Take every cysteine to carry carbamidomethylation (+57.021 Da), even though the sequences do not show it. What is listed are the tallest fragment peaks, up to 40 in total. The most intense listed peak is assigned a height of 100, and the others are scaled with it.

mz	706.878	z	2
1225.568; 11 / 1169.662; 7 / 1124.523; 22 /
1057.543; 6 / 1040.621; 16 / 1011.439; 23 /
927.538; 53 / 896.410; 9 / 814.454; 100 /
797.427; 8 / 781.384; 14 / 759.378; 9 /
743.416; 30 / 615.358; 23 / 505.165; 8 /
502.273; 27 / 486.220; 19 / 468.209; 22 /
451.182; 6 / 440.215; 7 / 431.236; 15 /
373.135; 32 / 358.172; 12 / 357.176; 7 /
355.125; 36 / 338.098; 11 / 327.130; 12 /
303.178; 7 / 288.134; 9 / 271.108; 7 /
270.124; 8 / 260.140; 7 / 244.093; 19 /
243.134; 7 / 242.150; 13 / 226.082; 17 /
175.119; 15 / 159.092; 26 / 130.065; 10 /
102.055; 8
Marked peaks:
y1 +R: 175.12
y2 +Q: 303.18
y3 +Q: 431.24
y4 +A: 502.27
y5 +L: 615.36
y6 +Q: 743.42
y7 +A: 814.45
y8 +I: 927.54
y9 +L: 1040.62
y10 +E: 1169.66
b2 +EN: 244.09
b3 +E: 373.14
b4 +L: 486.22
y7-NH3: 797.43
b2-H2O: 226.08
b3-H2O: 355.13
b4-H2O: 468.21
a1: 102.06
int(QL): 242.15
int(EL): 243.13
int(NEL): 357.18
ID: ENELIAQLAQQR (confidence 99%)
Modifications: none | Share of listed intensity explained: 69% | From protein: Uncharacterized sugar kinase slr0537 (slr0537, Q55480) | Residues: 44-55 | Residues whose order the peaks leave open: E1-N2

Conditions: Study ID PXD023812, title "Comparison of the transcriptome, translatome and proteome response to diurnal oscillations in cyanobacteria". The sample is from Synechocystis sp. PCC 6803 substr. GT-I. The proteins had been digested by trypsin. The fragmentation method was HCD, and the measurements were made on Q Exactive HF.